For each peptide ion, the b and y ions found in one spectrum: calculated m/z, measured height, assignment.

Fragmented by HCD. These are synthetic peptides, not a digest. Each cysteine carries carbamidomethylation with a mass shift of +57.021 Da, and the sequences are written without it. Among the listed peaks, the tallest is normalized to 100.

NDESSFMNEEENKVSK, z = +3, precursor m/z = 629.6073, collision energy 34
147.113 <58.8> = y1
230.077 <84.4> = b2
234.145 <100.0> = y2
333.213 <38.7> = y3
359.120 <22.2> = b3
417.222 <8.4> = y7²⁺
461.308 <15.6> = y4
481.743 <6.6> = y8²⁺
538.765 <17.4> = y9²⁺
575.351 <29.0> = y5
604.285 <39.9> = y10²⁺
677.819 <44.8> = y11²⁺
704.394 <37.6> = y6
721.335 <27.1> = y12²⁺
764.851 <23.5> = y13²⁺
833.436 <42.0> = y7
962.479 <32.9> = y8
1076.522 <70.5> = y9
1207.562 <42.3> = y10
1354.631 <7.4> = y11
1441.663 <7.6> = y12

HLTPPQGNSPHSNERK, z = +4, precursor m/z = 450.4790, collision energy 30
147.113 <0.6> = y1
225.129 <5.8> = b4²⁺
251.150 <20.5> = b2
273.653 <8.8> = y4²⁺
273.655 <8.8> = b5²⁺
303.214 <6.7> = y2
337.685 <2.6> = b6²⁺
352.198 <61.0> = b3
385.699 <12.1> = y6²⁺
432.257 <1.6> = y3
434.225 <32.4> = y7²⁺
449.251 <31.6> = b4
450.888 <3.1> = y12³⁺
477.741 <11.3> = y8²⁺
483.239 <3.3> = y13³⁺
534.763 <7.9> = y9²⁺
546.303 <10.0> = b5
563.273 <100.0> = y10²⁺
627.303 <11.7> = y11²⁺
627.305 <11.7> = b12²⁺
633.331 <20.9> = y5
675.829 <18.4> = y12²⁺
770.390 <8.2> = y6
867.443 <15.4> = y7
954.475 <2.9> = y8
1125.540 <2.7> = y10

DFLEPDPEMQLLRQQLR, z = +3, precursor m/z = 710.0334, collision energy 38
175.119 <10.4> = y1
263.103 <23.4> = b2
288.203 <1.2> = y2
376.187 <4.8> = b3
407.256 <0.4> = y6²⁺
416.262 <0.9> = y3
505.229 <0.8> = b4
527.828 <1.2> = y8²⁺
544.320 <2.1> = y4
593.348 <10.6> = y9²⁺
657.869 <2.2> = y10²⁺
706.396 <100.0> = y11²⁺
763.909 <2.0> = y12²⁺
812.435 <26.0> = y13²⁺
876.957 <3.8> = y14²⁺
933.499 <2.7> = y15²⁺

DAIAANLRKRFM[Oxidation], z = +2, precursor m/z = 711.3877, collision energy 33
166.053 <18.7> = y1
187.071 <18.6> = b2
300.155 <37.8> = b3
313.122 <7.0> = y2
371.193 <15.6> = b4
442.230 <5.4> = b5
469.223 <6.0> = y3
555.331 <41.4> = b10²⁺
556.273 <3.2> = b6
561.814 <4.8> = y9²⁺
597.318 <8.3> = y4
628.865 <14.0> = b11²⁺
653.874 <100.0> = y11²⁺
669.357 <4.8> = b7
825.458 <7.4> = b8
953.553 <7.3> = b9

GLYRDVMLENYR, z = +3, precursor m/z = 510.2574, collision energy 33
171.113 <6.4> = b2
175.119 <14.7> = y1
291.138 <0.5> = y4²⁺
338.182 <10.7> = y2
347.680 <4.6> = y5²⁺
352.690 <1.9> = b6²⁺
452.225 <57.4> = y3
490.277 <3.7> = b4
520.247 <0.6> = y8²⁺
581.268 <100.0> = y4
598.298 <6.2> = y9²⁺
605.304 <32.4> = b5
679.830 <72.0> = y10²⁺
694.352 <96.6> = y5
704.373 <60.4> = b6
825.392 <17.1> = y6
835.413 <63.4> = b7
924.461 <1.6> = y7
948.497 <7.8> = b8
1039.488 <2.0> = y8
1077.540 <1.5> = b9
1191.583 <0.6> = b10